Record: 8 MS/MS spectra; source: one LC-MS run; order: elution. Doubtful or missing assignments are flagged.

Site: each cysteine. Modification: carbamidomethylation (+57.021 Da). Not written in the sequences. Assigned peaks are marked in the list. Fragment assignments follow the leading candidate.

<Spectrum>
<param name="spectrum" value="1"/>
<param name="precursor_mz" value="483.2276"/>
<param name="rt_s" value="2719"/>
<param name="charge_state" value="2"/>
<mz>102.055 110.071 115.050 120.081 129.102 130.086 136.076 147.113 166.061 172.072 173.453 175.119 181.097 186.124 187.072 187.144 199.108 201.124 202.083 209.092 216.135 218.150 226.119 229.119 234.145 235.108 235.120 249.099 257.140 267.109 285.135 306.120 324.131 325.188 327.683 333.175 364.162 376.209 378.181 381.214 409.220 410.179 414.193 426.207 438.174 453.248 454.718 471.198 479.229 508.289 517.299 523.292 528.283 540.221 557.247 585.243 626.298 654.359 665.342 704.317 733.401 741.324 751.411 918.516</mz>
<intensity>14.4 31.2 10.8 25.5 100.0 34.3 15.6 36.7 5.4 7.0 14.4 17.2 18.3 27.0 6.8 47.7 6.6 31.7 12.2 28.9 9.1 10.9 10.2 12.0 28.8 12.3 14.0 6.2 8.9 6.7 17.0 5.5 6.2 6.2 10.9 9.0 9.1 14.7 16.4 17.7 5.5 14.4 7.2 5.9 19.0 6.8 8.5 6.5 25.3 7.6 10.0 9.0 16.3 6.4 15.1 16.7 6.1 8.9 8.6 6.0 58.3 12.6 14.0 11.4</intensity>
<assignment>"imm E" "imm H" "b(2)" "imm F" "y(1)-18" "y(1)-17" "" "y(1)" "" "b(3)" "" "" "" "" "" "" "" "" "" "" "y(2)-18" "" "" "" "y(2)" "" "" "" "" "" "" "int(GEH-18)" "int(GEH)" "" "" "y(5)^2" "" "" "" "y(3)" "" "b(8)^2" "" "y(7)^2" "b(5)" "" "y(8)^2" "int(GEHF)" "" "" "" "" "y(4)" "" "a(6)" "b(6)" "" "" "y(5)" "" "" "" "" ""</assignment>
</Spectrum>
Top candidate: GGGEHFFSK
Certainty: 0.99
Runners-up: none close
Apparently also in the isolation window: EPDFTCAK/2 at m/z 484.21, with y(2) = 218.15, y(3) = 378.18, y(4) = 479.23, y(5) = 626.30, y(6) = 741.32

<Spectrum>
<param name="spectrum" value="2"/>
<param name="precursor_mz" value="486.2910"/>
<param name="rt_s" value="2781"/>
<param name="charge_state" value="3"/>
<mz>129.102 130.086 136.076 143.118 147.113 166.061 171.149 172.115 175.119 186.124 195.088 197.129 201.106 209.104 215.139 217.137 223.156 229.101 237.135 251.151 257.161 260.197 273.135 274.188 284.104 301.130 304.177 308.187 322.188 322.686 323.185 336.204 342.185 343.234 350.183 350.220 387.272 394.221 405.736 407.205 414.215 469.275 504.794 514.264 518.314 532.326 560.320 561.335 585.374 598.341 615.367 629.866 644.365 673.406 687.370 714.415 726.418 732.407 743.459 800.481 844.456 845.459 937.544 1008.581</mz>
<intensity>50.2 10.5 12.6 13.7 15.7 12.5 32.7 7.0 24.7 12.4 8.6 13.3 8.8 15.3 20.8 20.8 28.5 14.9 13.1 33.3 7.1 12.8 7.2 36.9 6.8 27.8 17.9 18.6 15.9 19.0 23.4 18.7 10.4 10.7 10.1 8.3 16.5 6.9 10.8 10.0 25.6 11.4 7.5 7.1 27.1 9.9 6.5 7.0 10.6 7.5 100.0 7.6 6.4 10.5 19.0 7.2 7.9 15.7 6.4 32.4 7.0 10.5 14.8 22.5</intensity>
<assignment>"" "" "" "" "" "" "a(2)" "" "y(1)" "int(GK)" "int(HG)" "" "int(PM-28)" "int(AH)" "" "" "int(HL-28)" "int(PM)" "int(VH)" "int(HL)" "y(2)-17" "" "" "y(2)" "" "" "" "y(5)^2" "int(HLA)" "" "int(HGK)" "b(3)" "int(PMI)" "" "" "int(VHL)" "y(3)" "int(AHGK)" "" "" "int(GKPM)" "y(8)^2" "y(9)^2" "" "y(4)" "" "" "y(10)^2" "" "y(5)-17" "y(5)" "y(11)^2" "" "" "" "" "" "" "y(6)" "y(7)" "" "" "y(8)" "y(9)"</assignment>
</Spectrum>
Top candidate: VVHLAHGKPMIVR
Certainty: 0.99
Runners-up: none close

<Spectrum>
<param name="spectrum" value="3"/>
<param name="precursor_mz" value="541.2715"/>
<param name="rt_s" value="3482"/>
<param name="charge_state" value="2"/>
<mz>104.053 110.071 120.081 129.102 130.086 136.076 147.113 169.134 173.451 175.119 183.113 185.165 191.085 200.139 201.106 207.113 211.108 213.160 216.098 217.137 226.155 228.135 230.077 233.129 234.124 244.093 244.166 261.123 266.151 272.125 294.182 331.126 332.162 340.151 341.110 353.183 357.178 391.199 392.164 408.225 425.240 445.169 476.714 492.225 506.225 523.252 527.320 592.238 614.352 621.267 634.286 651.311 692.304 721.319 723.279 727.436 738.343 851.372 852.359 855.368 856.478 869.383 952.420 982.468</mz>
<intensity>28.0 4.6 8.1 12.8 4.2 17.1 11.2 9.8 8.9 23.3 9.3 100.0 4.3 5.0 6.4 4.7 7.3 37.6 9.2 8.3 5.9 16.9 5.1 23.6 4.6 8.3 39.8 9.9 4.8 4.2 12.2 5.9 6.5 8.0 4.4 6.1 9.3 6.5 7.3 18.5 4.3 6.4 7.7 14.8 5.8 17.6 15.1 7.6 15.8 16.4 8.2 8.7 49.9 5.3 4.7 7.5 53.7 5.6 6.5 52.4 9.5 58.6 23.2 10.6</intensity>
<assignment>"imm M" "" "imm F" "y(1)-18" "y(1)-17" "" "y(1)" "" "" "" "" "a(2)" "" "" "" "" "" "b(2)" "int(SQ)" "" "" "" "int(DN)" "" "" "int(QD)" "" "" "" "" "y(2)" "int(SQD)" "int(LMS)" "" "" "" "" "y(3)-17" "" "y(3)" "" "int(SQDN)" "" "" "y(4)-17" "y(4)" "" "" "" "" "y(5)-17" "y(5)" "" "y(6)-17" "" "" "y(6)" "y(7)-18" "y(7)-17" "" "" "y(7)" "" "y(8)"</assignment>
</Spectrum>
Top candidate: VLMSQDNFK
Certainty: 0.99
Runners-up: none close
Apparently also in the isolation window: MPYAEAMDR/2 at m/z 542.23, with y(1) = 175.12, b(3) = 392.16, y(4) = 492.23, y(5) = 621.27, y(6) = 692.30, y(7) = 855.37, y(8) = 952.42

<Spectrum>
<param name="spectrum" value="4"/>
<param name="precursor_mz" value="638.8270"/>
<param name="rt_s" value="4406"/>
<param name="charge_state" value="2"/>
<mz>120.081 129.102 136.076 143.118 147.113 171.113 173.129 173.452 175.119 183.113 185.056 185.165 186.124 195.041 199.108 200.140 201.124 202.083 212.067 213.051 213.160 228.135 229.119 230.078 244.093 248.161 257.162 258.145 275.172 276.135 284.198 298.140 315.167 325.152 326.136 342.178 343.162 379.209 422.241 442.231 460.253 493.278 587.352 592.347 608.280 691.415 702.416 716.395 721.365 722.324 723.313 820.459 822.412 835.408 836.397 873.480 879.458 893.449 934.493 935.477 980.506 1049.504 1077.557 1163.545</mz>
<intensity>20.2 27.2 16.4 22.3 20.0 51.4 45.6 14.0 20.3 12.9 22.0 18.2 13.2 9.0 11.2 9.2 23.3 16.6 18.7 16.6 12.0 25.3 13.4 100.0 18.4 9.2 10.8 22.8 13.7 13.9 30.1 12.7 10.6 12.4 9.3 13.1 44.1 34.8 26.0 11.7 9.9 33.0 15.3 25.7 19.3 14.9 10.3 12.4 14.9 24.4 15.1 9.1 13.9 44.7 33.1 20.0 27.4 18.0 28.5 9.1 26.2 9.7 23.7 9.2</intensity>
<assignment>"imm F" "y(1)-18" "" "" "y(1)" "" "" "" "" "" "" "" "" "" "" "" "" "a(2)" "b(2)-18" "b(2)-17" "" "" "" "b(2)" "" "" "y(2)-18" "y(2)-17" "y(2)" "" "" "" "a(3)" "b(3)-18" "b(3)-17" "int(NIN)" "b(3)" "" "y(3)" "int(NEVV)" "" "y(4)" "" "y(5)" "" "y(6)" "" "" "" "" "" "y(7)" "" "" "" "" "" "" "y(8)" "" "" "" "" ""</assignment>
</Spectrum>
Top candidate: DNINEVVAFQK
Certainty: 0.90
Runners-up: none close
Apparently also in the isolation window: AVIVATGGFGANAK/2 at m/z 638.35, with b(2) = 171.11, b(3) = 284.20, y(5) = 460.25, y(8) = 721.37, y(9) = 822.41, b(10) = 873.48, y(10) = 893.45

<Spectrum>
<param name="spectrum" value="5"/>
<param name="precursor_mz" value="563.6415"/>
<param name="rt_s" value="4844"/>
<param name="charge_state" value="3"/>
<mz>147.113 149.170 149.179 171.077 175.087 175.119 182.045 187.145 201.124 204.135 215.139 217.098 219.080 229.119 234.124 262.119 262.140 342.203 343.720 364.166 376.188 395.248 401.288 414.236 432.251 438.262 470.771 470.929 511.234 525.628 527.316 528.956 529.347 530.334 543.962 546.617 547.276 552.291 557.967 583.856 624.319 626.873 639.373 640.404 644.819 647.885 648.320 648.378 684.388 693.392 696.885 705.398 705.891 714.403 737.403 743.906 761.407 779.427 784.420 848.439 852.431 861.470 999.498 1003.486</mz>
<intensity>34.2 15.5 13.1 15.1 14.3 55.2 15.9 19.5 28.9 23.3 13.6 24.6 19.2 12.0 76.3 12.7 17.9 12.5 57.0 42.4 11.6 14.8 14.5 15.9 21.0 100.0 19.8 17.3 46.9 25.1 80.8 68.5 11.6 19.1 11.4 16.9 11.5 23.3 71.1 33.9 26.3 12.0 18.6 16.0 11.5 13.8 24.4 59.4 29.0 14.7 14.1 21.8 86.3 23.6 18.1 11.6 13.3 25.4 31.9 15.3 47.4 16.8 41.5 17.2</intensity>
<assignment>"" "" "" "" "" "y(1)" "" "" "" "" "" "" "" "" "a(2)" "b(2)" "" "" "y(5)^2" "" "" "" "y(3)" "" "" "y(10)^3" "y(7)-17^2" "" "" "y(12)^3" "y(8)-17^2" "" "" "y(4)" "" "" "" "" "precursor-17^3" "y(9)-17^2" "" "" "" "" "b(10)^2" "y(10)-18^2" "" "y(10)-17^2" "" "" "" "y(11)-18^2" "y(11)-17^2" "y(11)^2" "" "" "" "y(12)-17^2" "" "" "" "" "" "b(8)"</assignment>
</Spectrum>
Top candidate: NFDEIIRDREIIR
Certainty: 0.90
Runners-up: none close

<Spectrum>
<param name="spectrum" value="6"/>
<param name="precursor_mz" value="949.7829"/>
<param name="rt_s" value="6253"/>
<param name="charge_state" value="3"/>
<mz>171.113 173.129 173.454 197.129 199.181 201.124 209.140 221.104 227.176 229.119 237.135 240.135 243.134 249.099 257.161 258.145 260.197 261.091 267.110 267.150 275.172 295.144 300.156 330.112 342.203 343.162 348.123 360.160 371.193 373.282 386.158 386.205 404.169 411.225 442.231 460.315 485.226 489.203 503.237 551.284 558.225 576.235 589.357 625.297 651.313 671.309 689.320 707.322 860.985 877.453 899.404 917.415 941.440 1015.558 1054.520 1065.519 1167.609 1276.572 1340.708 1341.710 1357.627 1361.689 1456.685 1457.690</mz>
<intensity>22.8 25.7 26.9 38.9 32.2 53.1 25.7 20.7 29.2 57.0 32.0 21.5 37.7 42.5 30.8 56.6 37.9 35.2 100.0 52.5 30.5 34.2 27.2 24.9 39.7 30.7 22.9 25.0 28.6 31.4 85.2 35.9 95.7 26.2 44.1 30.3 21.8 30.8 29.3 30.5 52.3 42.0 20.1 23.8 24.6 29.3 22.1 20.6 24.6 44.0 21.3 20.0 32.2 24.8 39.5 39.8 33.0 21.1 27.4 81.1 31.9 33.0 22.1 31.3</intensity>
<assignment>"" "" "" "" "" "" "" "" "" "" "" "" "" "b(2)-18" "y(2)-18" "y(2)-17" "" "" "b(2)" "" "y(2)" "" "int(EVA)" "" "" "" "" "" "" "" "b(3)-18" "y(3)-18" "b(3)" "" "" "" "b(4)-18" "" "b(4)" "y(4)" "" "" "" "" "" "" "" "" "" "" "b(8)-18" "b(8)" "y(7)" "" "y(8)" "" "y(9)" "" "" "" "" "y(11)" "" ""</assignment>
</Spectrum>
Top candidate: EHHVEVADHMNSVGHIINEFFEQK via the M+1 peak
Certainty: 0.45
Runners-up: EHHVEVADHMDSVGHIINEFFEQK (confidence 0.45)
The evidence is split between these peptides.

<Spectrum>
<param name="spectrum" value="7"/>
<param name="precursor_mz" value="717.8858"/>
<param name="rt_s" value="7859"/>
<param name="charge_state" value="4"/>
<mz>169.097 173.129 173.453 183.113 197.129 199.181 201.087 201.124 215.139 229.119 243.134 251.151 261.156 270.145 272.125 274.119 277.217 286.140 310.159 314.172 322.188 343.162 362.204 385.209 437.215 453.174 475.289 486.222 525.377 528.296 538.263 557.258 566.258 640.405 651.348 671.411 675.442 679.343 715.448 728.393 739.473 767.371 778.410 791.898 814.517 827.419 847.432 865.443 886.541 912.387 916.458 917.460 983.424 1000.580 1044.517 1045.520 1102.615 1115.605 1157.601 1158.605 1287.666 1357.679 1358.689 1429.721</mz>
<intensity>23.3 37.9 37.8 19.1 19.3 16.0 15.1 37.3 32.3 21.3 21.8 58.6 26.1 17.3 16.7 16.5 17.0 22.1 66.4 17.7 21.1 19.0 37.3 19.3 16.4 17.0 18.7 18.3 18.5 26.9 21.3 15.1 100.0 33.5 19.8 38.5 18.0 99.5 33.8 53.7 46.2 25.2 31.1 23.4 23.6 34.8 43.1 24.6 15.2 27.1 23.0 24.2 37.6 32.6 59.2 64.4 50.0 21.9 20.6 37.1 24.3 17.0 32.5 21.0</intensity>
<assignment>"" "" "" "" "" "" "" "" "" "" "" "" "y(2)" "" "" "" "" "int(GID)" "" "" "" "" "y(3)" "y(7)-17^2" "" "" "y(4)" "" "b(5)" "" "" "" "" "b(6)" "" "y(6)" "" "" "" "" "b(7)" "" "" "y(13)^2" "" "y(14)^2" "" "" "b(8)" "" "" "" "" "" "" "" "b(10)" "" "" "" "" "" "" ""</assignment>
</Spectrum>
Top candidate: KLLGIDVFTDIASEFRYNDPVITNK
Certainty: 0.90
Runners-up: none close

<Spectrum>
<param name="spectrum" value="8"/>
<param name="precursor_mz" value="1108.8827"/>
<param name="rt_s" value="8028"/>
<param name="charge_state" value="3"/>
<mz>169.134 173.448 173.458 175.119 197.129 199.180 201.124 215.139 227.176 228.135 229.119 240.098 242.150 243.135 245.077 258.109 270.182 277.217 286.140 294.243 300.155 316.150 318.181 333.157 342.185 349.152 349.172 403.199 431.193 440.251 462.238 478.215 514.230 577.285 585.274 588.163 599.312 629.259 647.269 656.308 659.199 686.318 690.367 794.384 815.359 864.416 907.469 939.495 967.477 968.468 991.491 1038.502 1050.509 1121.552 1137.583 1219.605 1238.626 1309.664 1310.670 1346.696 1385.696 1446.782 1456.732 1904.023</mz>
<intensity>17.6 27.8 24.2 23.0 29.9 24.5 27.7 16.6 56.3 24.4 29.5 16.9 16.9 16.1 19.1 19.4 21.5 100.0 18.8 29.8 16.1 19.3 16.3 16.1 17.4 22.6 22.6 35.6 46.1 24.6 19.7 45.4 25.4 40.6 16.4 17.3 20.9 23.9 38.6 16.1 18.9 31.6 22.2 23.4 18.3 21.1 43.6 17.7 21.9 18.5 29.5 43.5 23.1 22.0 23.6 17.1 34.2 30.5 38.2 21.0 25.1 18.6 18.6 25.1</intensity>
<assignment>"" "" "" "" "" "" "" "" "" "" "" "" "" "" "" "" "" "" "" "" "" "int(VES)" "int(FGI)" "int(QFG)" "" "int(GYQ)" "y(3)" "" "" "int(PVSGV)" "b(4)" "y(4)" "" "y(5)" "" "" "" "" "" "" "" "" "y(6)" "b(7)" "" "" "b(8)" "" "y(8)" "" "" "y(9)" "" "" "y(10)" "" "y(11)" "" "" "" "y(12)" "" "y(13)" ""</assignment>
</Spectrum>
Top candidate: IGYQQFGIPVSGVMDEFAFTVANYLVESDK
Certainty: 0.90
Runners-up: none close

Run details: Sample species: Fusobacterium nucleatum subsp. nucleatum ATCC 23726. Sample details: strain: ATCC 23726; material: cells; genome: NZ_CP028109.1. Protein cleavage by trypsin. MS instrument: Orbitrap Fusion | fragmentation: HCD.